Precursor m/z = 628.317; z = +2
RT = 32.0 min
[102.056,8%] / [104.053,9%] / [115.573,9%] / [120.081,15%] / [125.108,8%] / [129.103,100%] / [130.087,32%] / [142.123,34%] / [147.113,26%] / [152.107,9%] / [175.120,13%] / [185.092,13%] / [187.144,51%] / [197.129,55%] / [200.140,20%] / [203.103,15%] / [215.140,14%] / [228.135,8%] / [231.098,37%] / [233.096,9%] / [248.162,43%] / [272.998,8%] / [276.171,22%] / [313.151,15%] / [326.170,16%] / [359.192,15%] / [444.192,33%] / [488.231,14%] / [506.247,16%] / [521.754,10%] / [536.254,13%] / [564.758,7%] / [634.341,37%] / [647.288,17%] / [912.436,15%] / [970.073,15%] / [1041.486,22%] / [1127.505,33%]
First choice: LTEMFKEETK - 0.99
Mods: none
Formula: C55H90N12O19S
Matched intensity: 67%
Bonds covered: 5 of 9
Precursor neutral mass: 1254.619 Da
Order taken from the database: L1-T2, E3-F5
Fragment ions: 102.056 imm E, 104.053 imm M, 120.081 imm F, 129.103 y1-H2O+, 130.087 y1-NH3+, 147.113 y1+, 187.144 a2+, 197.129 b2-H2O+, 203.103 int TE-CO, 215.140 b2+, 231.098 int TE, 248.162 y2+, 276.171 int FK, 326.170 b3-H2O+, 359.192 y3-H2O+, 488.231 y4-H2O+, 506.247 y4+, 536.254 int EMFK, 634.341 y5+, 1041.486 y8+

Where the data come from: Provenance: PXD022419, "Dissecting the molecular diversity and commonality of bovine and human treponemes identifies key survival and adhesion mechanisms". Sample details: material: cell pellet. Protease for the digest: trypsin. The instrument was Q Exactive.